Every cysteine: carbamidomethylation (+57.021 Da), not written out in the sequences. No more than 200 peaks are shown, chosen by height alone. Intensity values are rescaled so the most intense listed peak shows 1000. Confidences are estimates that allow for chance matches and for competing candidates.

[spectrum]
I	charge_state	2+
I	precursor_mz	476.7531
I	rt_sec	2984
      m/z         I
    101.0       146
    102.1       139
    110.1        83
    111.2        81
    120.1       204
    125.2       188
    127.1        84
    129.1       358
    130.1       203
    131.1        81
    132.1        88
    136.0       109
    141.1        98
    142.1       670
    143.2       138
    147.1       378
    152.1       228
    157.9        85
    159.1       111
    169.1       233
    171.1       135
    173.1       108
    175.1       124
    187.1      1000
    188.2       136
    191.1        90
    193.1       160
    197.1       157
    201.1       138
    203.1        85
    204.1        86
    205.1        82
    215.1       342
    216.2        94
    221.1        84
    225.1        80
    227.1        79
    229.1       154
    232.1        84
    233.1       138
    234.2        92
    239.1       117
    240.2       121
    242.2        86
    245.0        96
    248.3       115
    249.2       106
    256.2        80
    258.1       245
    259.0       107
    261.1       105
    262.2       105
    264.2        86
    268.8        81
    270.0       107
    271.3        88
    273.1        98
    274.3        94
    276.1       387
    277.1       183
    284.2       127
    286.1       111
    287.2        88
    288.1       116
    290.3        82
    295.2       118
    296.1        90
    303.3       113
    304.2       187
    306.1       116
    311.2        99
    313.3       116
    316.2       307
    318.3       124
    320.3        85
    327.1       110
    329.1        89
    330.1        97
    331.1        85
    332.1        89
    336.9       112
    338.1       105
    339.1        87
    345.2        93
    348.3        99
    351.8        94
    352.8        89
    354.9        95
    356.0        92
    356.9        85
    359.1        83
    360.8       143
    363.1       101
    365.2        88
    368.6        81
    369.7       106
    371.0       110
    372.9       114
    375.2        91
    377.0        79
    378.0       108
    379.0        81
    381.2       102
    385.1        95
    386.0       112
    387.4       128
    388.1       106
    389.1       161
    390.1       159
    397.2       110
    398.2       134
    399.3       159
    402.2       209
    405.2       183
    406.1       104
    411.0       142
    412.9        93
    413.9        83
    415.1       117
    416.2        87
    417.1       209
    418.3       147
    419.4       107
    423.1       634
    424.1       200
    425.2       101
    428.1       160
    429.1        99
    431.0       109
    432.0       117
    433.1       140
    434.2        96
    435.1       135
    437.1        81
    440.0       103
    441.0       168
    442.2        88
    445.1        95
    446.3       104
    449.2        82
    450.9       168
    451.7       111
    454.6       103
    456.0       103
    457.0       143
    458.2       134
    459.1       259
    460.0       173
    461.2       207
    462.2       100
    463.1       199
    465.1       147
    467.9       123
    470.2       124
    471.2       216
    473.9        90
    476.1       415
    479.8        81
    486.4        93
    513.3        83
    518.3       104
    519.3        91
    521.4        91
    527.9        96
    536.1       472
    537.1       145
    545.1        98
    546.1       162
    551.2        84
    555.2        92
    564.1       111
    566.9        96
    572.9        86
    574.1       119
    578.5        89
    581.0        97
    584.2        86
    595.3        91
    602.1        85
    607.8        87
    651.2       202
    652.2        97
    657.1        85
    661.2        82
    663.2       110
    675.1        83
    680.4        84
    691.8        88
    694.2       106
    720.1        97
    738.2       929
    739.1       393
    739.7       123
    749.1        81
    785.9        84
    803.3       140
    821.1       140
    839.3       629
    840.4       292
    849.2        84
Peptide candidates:
1. LTSDIFEK (very high, 99%)
Precursor error: +0.4 ppm
Bond coverage: 7 of 7
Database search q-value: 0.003
Protein: Merozoite surface protein 1 (PBANKA_0831000, A0A509ALB2)
Protein positions: 550-557
Measured neutral mass: 951.492 Da
Stretches of unproven order: none
Peak identities:
* 129.1 = y1-H2O
* 147.1 = y1
* 187.1 = a2
* 215.1 = b2
* 276.1 = y2
* 417.1 = b4
* 423.1 = y3
* 424.1 = y3 13C
* 536.1 = y4
* 537.1 = y4 13C
* 651.2 = y5
* 652.2 = y5 13C
* 738.2 = y6
* 739.1 = y6 13C
* 839.3 = y7
* 840.4 = y7 13C

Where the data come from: The sample analysed here came from Plasmodium berghei ANKA. Sample details: strain: ANKA; material: purified gametocytes; extract: co-immunoprecipitation, on-bead trypsin digest. Proteolytic enzyme: trypsin. Analysis was carried out on Orbitrap Fusion Lumos. Fragment masses are of low resolution, good to about 0.5 m/z.